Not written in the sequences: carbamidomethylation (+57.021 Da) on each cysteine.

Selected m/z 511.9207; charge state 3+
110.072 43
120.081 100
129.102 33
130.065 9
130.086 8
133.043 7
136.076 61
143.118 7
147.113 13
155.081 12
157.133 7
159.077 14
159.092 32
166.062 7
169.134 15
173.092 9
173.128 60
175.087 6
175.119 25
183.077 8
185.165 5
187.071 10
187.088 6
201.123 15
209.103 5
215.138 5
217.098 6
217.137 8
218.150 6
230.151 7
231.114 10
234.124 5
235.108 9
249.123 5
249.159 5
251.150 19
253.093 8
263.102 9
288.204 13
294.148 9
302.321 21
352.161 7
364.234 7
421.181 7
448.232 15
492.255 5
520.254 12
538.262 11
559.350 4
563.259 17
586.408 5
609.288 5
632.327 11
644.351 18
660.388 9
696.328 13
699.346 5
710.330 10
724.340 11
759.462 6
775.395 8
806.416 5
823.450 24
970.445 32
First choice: EALLHPYFDCIR
Probability: 95%
Calculated mass: 1532.7446 Da; Mass error: -2.8 ppm; Explained intensity: 39%; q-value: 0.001; Protein match: non-specific serine/threonine protein kinase (QR46_1660, A0A132NW77); Organism: Giardia duodenalis; Measured neutral mass: 1532.740 Da
Peak annotations: 110.072 H immonium, 120.081 F immonium, 133.043 C(cam) immonium, 136.076 Y immonium, 173.092 a2, 175.119 y1, 183.077 b2-H2O, 288.204 y2, 364.234 LLH internal, 448.232 y3, 563.259 y4, 710.330 y5, 806.416 b7-H2O, 970.445 y7
Likely interfering peptide: HDVSVWLSSIDM[+15.9949]K/3 at m/z 511.59, with 147.113 y1, 253.093 b2, 294.148 y2, 352.161 b3, 538.262 b5, 609.288 y5, 724.340 b6

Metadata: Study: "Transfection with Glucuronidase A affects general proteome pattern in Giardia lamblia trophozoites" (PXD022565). Material from Giardia duodenalis assemblage B was analysed. Enzymatic digestion was performed using trypsin. Spectra were recorded on Q Exactive HF using HCD fragmentation.